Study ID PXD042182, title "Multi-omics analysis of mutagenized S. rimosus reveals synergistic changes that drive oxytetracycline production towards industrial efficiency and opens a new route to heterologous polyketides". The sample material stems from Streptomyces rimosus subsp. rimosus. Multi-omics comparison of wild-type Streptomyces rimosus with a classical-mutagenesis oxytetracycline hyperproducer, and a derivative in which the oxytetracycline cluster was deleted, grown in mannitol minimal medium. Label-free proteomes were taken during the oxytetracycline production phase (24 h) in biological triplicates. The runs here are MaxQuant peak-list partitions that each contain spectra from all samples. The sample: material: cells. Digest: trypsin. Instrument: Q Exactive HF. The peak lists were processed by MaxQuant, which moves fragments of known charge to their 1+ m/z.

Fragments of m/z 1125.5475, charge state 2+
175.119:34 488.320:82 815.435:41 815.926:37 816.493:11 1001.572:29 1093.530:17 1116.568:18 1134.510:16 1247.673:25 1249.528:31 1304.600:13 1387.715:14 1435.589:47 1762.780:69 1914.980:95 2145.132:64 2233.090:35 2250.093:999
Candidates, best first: {"YGDVADLERDDADLVDLSLR": "90%"}
Chemical formula: C95H152N26O37 | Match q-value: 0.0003 | Protein: Coproporphyrinogen III oxidase (hemY1, A0ABY3YW87) | Protein positions: 383-402 | Taxon: Streptomyces rimosus | Neutral mass: 2249.080 Da
What each peak is:
p	2250.093
y17	1914.980
y4	488.320
b16	1762.780
b13	1435.589
y14^2+	815.435
y1	175.119
b11	1249.528
y9	1001.572
y10	1116.568
b10	1134.510
y12	1387.715